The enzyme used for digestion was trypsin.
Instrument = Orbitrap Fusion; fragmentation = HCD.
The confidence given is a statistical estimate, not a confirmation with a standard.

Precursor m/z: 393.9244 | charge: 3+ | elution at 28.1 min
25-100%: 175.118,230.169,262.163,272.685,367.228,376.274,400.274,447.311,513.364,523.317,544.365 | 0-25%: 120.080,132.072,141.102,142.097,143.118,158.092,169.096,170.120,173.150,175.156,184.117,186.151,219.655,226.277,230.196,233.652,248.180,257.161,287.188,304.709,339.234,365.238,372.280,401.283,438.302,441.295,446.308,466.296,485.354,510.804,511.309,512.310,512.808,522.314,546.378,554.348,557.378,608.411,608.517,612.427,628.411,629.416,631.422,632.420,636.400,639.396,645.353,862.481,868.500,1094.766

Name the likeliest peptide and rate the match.
1. [+229.1629]-HVGLPAK[+229.1629]: 95%

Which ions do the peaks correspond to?
447.311,y2
523.317,b3
230.169,whole tag
367.228,b1
376.274,y1
544.365,y3
272.685,y3++
262.163,b3++
141.102,int. PA-CO
466.296,b2
339.234,a1
636.400,b4
233.652,b2++
184.117,b1++
169.096,int. PA
438.302,a2

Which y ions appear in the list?
y1, y2 and y3.

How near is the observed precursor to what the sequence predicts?
The expected m/z is 393.9253, making the error -2.3 ppm.